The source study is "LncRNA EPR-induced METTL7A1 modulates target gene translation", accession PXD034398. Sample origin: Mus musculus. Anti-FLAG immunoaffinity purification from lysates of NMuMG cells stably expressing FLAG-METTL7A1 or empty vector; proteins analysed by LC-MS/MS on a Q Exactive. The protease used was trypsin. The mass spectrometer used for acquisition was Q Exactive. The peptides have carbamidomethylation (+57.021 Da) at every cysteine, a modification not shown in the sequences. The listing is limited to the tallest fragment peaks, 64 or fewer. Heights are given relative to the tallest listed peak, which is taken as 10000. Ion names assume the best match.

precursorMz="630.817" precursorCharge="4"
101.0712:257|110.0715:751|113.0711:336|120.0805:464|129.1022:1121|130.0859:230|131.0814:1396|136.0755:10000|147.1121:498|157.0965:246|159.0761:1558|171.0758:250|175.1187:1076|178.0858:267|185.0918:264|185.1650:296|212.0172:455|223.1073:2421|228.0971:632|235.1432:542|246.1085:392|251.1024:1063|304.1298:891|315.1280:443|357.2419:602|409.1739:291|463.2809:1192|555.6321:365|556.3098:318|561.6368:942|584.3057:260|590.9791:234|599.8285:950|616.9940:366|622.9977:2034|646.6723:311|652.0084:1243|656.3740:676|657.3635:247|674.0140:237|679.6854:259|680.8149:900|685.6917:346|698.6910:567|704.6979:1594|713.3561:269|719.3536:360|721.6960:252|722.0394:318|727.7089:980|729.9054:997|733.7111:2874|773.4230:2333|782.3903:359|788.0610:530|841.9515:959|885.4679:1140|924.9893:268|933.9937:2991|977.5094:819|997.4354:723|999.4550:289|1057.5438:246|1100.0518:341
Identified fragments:
ion	m/z
imm. Y	136.0755
y17(2+)	933.9937
y21(3+)	733.7111
internal SY-28	223.1073
y14(2+)	773.4230
y17(3+)	622.9977
y20(3+)	704.6979
b2	159.0761
a2	131.0814
y18(3+)	652.0084
y8(2+)	463.2809
y16(2+)	885.4679
y1	175.1187
internal SY	251.1024
y13(2+)	729.9054
y15(2+)	841.9515
y11(2+)	599.8285
y15(3+)	561.6368
b3-18	304.1298
y18(2+)	977.5094
imm. H	110.0715
y12(2+)	656.3740
internal SGT-18	228.0971
y6(2+)	357.2419
y22(3+)	788.0610
imm. F	120.0805
internal SGT	246.1085
y19(3+)	685.6917
y21(2+)	1100.0518
y10(2+)	556.3098
b4	409.1739
y17-18(2+)	924.9893
internal SP	185.0918
internal SP-28	157.0965
Putative peptide: ASYSGTSPSHSFISGEPDRVLVAR - 0.99
PTMs: none
Molecular formula: C109H170N32O37
Theoretical neutral mass: 2519.2405 Da
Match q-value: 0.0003
Protein: Pleckstrin homology-like domain family B member 2 (Phldb2, Q8K1N2)
Protein positions: 353-376
Organism: Mus musculus
Observed mass: 2519.239 Da
Residues the ladder does not order: A1-S2, G15-E16, P17-D18, R19-A23